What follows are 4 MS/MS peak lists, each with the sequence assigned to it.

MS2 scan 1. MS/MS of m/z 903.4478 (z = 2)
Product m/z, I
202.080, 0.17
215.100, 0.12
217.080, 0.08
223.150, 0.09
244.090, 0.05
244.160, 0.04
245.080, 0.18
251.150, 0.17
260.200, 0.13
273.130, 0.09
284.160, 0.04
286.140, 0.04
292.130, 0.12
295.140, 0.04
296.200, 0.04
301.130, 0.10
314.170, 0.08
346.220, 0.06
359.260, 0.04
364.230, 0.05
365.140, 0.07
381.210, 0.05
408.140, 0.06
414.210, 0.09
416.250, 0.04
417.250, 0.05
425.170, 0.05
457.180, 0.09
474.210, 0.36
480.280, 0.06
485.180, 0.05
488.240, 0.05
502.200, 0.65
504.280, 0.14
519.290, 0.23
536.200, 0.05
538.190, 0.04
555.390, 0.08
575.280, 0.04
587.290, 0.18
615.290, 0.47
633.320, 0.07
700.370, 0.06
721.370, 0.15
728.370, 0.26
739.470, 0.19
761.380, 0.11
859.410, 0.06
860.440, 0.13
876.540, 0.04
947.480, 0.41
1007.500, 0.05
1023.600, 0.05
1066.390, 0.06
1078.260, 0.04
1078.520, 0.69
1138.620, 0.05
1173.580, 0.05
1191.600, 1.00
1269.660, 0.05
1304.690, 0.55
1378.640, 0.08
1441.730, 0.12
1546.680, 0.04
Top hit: SNYHLLMSVQESLER, probability 0.99
Mods: none
Chemical formula: C77H124N22O26S
Organism: Rattus norvegicus
Peptide ends: one end was not made by the enzyme
Order taken from the database: S1-N2, L13-R15
Matched peaks: b2+ at 202.080; internal ES at 217.080; internal HL at 251.150; internal YH at 301.130; b3+ at 365.140; internal YHL at 414.210; y3+ at 417.250; a4+ at 474.210; b4-NH3+ at 485.180; b4+ at 502.200; y4+ at 504.280; b10++ at 587.290; b5+ at 615.290; y5+ at 633.320; y12++ at 721.370; b6+ at 728.370; y6+ at 761.380; b7+ at 859.410; y7+ at 860.440; y8+ at 947.480; y9+ at 1078.520; b10+ at 1173.580; y10+ at 1191.600; y11+ at 1304.690; y12+ at 1441.730

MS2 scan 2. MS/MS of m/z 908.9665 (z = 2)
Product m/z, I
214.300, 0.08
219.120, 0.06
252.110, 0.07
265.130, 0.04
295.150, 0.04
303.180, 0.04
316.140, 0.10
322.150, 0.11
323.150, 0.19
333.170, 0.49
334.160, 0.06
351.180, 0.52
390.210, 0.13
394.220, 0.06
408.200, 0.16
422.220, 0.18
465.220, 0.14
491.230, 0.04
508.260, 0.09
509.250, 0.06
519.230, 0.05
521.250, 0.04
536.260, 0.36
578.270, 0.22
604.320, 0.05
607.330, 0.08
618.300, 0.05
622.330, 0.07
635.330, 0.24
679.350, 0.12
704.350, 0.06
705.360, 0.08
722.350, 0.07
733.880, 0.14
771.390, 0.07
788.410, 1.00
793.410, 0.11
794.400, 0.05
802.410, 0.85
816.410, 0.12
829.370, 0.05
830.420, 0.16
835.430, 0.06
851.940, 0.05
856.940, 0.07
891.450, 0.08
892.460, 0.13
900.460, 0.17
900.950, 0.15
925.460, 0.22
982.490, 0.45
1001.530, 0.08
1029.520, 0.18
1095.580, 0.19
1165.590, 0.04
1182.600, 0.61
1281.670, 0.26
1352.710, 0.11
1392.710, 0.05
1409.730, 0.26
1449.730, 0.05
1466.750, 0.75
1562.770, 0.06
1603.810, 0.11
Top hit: NVHGGAVSLGHPIGMSGAR, probability 0.99
Mods: none
Chemical formula: C76H125N27O23S
Organism: Rattus norvegicus
Peptide ends: one end was not made by the enzyme
Order taken from the database: P12-I13, G17-R19
Matched peaks: internal HGG at 252.110; y3+ at 303.180; b3-H2O+ at 333.170; b3+ at 351.180; y4+ at 390.210; b4+ at 408.200; b5+ at 465.220; a6+ at 508.260; b6-NH3+ at 519.230; y5+ at 521.250; b6+ at 536.260; y6+ at 578.270; a7+ at 607.330; b7-NH3+ at 618.300; b7+ at 635.330; b8-H2O+ at 704.350; y15++ at 705.360; b8+ at 722.350; y16++ at 733.880; y8-NH3+ at 771.390; y8+ at 788.410; y17-H2O++ at 793.410; y17++ at 802.410; b9+ at 835.430; y18++ at 851.940; b10+ at 892.460; prec-NH3++ at 900.460; y9+ at 925.460; y10+ at 982.490; a11+ at 1001.530; b11+ at 1029.520; y11+ at 1095.580; y12-NH3+ at 1165.590; y12+ at 1182.600; y13+ at 1281.670; y14+ at 1352.710; y15-NH3+ at 1392.710; y15+ at 1409.730; y16-NH3+ at 1449.730; y16+ at 1466.750; y17+ at 1603.810

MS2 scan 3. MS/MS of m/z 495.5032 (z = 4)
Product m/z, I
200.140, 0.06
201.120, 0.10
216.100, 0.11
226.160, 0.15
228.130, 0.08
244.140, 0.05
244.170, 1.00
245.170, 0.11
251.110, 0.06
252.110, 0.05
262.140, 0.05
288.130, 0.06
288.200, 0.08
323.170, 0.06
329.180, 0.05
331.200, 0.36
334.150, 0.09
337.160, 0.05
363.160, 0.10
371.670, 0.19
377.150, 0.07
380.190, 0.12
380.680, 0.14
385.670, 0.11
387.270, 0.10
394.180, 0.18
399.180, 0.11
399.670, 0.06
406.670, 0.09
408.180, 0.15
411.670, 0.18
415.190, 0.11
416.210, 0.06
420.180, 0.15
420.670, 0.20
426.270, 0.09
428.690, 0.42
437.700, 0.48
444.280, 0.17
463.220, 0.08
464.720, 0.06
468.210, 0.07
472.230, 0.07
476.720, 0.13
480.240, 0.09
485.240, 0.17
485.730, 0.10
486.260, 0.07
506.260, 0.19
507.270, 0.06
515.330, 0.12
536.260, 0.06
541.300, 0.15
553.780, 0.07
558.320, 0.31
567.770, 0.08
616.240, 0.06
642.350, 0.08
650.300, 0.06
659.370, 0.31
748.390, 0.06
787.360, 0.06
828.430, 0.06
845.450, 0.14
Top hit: NGGGHINHSIFWTNLSPK, probability 0.99
Mods: none
Chemical formula: C89H131N27O25
Organism: Rattus norvegicus
Peptide ends: one end was not made by the enzyme
Order taken from the database: N1-I6, I10-F11, P17-K18
Matched peaks: y2+ at 244.170; internal NH at 252.110; internal TNL at 329.180; y3+ at 331.200; b8-NH3++ at 385.670; b8++ at 394.180; internal TNLS at 416.210; y4-H2O+ at 426.270; b9-H2O++ at 428.690; b9++ at 437.700; y4+ at 444.280; b10-H2O++ at 485.240; b10-NH3++ at 485.730; b6+ at 536.260; y5-NH3+ at 541.300; y5+ at 558.320; b11++ at 567.770; y6-NH3+ at 642.350; b7+ at 650.300; y6+ at 659.370; b8+ at 787.360; y7-NH3+ at 828.430; y7+ at 845.450

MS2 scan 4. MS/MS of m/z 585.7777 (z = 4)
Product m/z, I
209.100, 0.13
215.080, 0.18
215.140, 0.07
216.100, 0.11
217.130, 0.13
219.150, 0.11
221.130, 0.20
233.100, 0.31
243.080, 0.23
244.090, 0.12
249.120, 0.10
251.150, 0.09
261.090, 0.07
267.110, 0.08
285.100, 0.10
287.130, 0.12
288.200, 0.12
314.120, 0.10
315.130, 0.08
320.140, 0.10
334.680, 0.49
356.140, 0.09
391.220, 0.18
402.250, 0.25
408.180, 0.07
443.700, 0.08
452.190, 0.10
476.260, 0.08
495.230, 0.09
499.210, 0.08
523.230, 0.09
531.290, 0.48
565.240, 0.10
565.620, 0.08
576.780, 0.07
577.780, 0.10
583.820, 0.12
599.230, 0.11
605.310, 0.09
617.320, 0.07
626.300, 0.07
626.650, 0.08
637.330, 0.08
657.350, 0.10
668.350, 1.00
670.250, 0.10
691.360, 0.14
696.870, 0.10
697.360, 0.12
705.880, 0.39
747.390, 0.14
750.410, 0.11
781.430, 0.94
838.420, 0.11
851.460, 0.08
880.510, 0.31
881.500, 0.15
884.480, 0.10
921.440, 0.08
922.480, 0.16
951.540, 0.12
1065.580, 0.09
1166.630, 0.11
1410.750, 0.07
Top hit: EMADQAHM[+15.9949]PFTNAVIHEVQR, probability 0.99
Mods: oxidation on M8
Chemical formula: C99H154N30O32S2
Organism: Rattus norvegicus
Peptide ends: one end was not made by the enzyme
Order taken from the database: E1-M2, A3-A6, H7-M8, V18-R20
Matched peaks: internal TN at 216.100; b2-H2O+ at 243.080; internal IH at 251.150; b2+ at 261.090; internal HE at 267.110; internal HM[+15.9949] at 285.100; b3-H2O+ at 314.120; internal ADQ at 315.130; y5++ at 334.680; internal AHM[+15.9949] at 356.140; y6++ at 391.220; y3+ at 402.250; internal DQAH at 452.190; y4+ at 531.290; y14+++ at 565.620; y10++ at 583.820; y11++ at 657.350; y5+ at 668.350; y12-H2O++ at 696.870; y12-NH3++ at 697.360; y12++ at 705.880; y6+ at 781.430; y7+ at 880.510; y8+ at 951.540; y9+ at 1065.580; y10+ at 1166.630; y12+ at 1410.750

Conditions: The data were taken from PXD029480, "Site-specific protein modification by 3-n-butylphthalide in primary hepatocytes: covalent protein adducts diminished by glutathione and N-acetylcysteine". The sample analysed here came from Rattus norvegicus. The protein sample was treated with trypsin for digestion. Acquisition was done on Q Exactive HF-X.